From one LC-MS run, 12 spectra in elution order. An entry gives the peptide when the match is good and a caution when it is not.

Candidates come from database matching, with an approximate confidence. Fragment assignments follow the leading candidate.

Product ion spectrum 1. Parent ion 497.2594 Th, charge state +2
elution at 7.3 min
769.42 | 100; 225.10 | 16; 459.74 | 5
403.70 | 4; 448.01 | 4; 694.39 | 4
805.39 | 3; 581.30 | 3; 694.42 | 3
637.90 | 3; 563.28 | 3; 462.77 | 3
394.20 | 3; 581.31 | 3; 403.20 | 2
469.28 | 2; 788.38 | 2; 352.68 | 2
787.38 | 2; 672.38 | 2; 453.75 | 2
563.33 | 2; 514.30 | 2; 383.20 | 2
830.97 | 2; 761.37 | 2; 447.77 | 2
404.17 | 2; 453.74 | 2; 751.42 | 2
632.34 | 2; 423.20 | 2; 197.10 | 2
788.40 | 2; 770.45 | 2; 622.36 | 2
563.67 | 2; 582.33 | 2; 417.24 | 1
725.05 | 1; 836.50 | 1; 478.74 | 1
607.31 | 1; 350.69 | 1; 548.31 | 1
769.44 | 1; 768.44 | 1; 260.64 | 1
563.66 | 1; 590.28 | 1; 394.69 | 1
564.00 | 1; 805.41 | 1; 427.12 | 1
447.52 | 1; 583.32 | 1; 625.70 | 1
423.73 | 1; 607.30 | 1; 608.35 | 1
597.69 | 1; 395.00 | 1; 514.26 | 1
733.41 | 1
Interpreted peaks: 672.38 (y6), 769.42 (y7 +P), 453.75 (y8 2+ +H), 225.10 (b2 +SH), 607.30 (b5 +PRE), 352.68 (b6 2+ +P), 805.39 (b7 +T), 403.20 (b7 2+), 459.74 (b8 2+ +L), 751.42 (y7-H2O), 590.28 (b5-NH3), 787.38 (b7-H2O), 788.38 (b7-NH3), 394.20 (b7-H2O 2+), 394.69 (b7-NH3 2+), 383.20 (internal-PRE), 694.39 (internal-PREPTL)
Peptide matches:
- SHPREPTLG | 0.98

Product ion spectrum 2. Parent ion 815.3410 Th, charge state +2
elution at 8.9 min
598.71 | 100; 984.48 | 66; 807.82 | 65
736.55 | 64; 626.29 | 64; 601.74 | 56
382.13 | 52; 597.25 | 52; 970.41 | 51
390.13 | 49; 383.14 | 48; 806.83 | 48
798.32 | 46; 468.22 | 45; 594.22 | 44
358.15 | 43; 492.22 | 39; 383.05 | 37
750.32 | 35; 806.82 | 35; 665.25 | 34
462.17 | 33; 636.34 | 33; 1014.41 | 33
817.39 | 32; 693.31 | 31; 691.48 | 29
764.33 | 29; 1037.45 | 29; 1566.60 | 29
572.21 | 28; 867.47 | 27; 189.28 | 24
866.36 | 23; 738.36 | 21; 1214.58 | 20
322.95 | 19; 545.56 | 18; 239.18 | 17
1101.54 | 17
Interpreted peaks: 866.36 (y7), 693.31 (y12 2+), 382.13 (b3 +DEH), 594.22 (b5 +PD), 665.25 (b6 +A), 764.33 (b7 +V), 806.83 (p-NH3 2+)
Peptide matches:
- DEHPDAVMEEKESN | 0.75

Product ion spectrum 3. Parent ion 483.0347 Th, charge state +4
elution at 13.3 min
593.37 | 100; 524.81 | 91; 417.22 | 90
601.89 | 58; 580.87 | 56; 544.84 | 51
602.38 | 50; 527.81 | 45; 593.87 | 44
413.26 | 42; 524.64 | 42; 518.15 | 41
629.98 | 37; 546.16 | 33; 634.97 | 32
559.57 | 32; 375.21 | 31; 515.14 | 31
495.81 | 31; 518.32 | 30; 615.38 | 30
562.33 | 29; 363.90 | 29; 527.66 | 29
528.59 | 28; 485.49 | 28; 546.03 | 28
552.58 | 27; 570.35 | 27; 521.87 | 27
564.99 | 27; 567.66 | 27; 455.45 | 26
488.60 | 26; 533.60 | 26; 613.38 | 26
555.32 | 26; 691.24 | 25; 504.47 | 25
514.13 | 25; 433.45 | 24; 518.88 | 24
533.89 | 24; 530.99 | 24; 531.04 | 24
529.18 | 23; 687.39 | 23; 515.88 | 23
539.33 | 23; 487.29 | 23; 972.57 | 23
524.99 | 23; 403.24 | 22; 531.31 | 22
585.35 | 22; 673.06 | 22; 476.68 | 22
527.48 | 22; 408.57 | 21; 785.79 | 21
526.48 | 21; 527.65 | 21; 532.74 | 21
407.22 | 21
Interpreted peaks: no assignments
Peptide matches: no peptide assigned

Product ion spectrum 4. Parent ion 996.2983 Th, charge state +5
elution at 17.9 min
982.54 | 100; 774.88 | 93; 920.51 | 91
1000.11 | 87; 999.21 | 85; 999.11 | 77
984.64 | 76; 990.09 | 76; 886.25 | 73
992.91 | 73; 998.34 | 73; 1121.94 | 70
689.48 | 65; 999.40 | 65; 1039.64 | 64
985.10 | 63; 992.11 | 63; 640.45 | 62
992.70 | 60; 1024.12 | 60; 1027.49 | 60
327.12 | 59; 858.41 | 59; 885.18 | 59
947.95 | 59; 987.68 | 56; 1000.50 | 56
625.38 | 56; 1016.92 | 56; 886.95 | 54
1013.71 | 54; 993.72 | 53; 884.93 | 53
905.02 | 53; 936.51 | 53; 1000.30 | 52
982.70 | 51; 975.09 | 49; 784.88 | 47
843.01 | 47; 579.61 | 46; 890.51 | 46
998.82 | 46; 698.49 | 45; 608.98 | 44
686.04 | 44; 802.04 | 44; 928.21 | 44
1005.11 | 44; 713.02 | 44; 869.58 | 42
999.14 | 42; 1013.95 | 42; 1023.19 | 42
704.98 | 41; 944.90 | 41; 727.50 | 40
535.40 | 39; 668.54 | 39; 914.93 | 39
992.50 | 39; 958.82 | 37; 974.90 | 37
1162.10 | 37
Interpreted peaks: no assignments
Peptide matches: no reliable match

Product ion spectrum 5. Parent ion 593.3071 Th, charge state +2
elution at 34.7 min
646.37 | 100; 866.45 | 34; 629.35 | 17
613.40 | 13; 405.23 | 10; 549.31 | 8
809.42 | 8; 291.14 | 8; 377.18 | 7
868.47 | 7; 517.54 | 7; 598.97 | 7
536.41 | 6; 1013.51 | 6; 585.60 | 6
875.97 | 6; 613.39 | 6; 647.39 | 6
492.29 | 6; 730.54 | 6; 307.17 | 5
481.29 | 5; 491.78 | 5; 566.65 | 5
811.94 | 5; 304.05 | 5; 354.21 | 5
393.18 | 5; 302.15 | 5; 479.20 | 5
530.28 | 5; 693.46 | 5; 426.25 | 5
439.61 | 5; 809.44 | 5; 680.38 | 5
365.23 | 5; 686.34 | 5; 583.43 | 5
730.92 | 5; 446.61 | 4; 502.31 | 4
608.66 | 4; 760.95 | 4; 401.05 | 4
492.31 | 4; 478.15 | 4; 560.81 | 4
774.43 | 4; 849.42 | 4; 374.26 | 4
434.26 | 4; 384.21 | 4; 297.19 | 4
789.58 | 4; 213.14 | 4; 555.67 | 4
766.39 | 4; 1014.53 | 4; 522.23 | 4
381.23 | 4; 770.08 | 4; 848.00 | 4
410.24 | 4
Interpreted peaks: 549.31 (y4), 646.37 (y5 +P), 809.42 (y6 +Y), 866.45 (y7 +G), 1013.51 (y8 +F), 377.18 (b4), 629.35 (y5-NH3), 849.42 (y7-NH3), 302.15 (b3-H2O), 522.23 (b5-H2O)
Peptide matches:
- ATFGYPFRLN | 0.99

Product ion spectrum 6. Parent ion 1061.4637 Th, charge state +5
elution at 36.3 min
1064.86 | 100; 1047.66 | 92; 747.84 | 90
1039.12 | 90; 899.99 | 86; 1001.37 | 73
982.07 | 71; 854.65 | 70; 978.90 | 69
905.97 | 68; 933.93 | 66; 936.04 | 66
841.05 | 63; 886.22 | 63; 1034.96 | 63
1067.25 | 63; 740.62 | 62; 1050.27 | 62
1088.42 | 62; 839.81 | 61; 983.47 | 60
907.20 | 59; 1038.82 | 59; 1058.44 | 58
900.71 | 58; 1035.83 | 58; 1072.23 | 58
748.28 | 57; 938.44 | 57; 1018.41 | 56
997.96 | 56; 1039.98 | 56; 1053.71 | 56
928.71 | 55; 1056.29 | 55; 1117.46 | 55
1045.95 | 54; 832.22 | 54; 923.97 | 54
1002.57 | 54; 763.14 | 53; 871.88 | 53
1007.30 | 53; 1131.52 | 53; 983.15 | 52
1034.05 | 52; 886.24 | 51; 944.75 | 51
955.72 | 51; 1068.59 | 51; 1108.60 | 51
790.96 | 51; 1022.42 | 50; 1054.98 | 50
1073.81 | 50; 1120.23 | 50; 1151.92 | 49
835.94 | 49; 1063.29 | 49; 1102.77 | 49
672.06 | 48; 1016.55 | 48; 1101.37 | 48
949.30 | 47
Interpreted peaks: no assignments
Peptide matches: unassigned

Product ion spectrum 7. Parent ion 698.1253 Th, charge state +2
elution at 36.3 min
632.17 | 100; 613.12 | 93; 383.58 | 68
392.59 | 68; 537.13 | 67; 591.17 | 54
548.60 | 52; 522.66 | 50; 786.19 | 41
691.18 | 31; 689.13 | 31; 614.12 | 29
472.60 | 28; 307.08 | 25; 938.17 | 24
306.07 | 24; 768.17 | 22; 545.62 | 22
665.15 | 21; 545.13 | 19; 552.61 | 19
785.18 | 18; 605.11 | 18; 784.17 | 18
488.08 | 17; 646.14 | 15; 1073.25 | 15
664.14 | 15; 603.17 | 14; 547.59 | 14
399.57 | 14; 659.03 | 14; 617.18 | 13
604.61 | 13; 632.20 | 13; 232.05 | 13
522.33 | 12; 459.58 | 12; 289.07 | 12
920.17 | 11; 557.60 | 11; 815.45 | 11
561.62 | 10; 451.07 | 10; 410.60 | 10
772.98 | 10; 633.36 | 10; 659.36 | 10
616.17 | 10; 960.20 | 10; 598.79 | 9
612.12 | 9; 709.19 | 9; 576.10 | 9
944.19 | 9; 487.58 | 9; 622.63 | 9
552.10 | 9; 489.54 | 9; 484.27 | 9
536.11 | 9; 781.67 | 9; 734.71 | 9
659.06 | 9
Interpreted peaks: no assignments
Peptide matches: no reliable match

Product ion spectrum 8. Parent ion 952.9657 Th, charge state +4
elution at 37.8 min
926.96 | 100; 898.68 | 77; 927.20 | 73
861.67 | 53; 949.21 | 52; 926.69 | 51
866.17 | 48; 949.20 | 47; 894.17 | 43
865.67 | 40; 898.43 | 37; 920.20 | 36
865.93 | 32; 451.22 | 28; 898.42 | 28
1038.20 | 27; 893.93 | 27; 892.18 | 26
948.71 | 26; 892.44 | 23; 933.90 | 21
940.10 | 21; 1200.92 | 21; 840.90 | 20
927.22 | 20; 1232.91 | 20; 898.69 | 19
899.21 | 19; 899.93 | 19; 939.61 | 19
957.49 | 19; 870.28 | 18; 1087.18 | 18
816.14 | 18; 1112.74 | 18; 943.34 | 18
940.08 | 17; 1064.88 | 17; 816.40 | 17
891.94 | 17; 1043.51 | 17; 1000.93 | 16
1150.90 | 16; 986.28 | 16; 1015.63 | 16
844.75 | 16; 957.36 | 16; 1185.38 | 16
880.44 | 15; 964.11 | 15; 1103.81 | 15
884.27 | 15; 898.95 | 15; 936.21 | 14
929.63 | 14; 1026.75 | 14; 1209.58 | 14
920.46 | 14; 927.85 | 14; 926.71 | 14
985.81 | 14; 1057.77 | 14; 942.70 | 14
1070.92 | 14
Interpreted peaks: no assignments
Peptide matches: none found

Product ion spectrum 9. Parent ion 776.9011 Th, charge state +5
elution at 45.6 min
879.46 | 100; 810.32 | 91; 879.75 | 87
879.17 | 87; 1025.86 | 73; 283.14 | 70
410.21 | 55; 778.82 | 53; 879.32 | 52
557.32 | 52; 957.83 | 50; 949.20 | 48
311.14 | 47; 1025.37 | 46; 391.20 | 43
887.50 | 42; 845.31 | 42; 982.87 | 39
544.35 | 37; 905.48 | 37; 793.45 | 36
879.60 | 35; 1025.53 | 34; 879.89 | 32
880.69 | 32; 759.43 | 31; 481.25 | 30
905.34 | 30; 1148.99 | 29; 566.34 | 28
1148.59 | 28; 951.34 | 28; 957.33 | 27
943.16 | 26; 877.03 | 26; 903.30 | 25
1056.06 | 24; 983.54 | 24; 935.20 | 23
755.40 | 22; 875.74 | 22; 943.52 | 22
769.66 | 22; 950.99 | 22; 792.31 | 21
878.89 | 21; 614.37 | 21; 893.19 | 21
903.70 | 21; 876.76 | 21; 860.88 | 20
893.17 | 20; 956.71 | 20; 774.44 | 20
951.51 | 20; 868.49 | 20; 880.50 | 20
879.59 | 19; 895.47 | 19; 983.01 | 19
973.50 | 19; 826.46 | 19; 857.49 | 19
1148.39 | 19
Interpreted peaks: no assignments
Peptide matches: unidentified

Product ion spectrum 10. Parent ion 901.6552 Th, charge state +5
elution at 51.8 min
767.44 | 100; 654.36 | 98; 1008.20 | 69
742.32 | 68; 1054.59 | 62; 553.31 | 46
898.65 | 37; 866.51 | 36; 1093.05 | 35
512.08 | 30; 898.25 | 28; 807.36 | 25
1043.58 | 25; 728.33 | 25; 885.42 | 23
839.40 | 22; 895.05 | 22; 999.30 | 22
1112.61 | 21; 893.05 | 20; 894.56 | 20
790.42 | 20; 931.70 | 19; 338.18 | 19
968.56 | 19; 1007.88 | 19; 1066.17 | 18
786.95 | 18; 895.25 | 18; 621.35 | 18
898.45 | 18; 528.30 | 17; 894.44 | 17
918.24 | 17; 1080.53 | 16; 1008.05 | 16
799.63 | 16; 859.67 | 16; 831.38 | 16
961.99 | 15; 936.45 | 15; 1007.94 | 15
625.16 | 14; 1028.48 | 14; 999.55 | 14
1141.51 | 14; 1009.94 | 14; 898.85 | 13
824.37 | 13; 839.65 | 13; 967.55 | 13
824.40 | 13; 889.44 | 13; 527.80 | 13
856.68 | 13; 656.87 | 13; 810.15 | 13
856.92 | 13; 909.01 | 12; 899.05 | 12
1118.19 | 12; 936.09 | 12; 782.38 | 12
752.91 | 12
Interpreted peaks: no assignments
Peptide matches: no peptide assigned

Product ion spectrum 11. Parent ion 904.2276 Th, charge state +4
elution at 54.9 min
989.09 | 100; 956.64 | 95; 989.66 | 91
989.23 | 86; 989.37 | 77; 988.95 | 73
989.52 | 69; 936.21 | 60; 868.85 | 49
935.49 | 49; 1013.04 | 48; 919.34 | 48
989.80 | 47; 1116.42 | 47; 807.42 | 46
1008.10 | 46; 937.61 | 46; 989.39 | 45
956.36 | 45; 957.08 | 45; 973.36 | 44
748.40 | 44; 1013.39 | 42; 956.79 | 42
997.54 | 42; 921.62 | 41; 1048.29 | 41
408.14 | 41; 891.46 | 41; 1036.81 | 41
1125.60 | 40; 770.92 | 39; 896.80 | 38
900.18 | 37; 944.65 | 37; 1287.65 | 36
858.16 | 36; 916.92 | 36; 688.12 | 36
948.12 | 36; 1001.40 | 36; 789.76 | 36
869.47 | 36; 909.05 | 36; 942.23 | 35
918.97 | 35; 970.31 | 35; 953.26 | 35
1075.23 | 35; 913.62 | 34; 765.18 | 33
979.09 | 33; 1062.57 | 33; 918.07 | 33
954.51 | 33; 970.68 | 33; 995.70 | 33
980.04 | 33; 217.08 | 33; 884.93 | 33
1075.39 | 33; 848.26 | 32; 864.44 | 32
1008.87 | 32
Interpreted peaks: no assignments
Peptide matches: no confident match

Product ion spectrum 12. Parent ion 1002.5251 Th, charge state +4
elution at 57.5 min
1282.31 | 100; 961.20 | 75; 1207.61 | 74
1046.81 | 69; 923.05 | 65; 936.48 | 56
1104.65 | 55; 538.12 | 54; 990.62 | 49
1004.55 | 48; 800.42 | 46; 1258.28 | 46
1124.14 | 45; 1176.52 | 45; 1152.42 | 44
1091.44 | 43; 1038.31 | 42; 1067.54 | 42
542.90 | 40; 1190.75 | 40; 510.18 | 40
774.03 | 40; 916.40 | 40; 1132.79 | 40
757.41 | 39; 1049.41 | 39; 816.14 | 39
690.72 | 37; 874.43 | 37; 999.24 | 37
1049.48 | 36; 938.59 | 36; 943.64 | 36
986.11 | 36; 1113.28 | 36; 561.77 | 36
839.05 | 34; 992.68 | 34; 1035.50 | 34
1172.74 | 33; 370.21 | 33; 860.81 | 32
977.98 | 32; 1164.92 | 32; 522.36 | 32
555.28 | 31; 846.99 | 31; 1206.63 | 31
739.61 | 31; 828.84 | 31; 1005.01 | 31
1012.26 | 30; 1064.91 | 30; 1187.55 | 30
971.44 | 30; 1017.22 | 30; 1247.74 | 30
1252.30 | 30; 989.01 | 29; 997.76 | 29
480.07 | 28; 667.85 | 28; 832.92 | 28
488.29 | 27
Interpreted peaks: no assignments
Peptide matches: unidentified

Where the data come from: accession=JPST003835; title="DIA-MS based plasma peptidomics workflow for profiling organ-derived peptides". The material is from Mus musculus. Experimental condition: material: kidney; extract: endogenous peptide extract. Digestion protocol: none (no protease). Mass spectrometer used: timsTOF HT.